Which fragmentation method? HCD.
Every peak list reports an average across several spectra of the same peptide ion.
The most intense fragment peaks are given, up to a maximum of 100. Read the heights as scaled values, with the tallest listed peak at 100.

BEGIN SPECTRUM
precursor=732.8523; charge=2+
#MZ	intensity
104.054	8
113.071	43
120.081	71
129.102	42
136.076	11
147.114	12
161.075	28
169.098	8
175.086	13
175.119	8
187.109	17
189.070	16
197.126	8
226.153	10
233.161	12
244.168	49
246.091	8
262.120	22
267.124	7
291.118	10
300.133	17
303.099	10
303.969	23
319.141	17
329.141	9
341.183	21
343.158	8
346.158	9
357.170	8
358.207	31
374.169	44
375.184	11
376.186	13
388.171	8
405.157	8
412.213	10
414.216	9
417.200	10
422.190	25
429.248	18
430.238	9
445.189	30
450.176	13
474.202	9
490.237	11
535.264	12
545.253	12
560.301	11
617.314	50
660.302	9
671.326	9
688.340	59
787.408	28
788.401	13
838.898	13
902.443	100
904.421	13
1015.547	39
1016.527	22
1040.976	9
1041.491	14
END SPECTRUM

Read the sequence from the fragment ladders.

For precursor m/z 732.8523 and charge 2+: neutral mass 1463.690 Da.

y series, C-terminal residue first, counted from water plus a proton (19.018):
y1 147.114: +128.096 = K
y2 244.168: +97.054 = P
y3 358.207: +114.039 = N
y4 429.248: +71.041 = A
y5 560.301: +131.053 = M
y6 617.314: +57.013 = G
y7 688.340: +71.026 = A
y8 787.408: +99.068 = V
y9 902.443: +115.035 = D
Mass difference, last y ion to MH+: 562.25 = unidentified residues

b series, read from the N-terminus, starting from a proton (1.007):
b2 189.070: +188.063 = a gap that may be G + M, or S + T (this step gives no order)
b3 246.091: +57.021 = G
b5 450.176: +204.085 = a gap that may be F + G (this step gives no order)

Between the cleavages of b 450.176 and y 902.443, by the precursor mass: 113.09 = L/I

Putting the steps together: <188.063>G<204.085>LDVAGMANPK. This is not a full sequence. L stands for leucine or isoleucine, which have the same mass.

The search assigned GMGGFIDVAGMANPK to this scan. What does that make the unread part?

188.063: GM, 188.062 by calculation
204.085: GF, 204.090 by calculation
The peptide's calculated mass is 1463.690 Da.

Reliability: firm, 99%
Annotated peaks: {"immonium M": 104.054, "immonium F": 120.081, "y1-H2O": 129.102, "y1": 147.114, "a2": 161.075, "b2": 189.070, "y2-H2O": 226.153, "y2": 244.168, "b3": 246.091, "int(GGF)": 262.120, "y3-NH3": 341.183, "int(DVAG)": 343.158, "y3": 358.207, "int(FID)": 376.186, "y4-NH3": 412.213, "a5": 422.190, "y4": 429.248, "b5": 450.176, "b6-H2O": 545.253, "y5": 560.301, "y6": 617.314, "b7-H2O": 660.302, "y7-NH3": 671.326, "y7": 688.340, "y8": 787.408, "y8+i": 788.401, "y9": 902.443, "y10": 1015.547}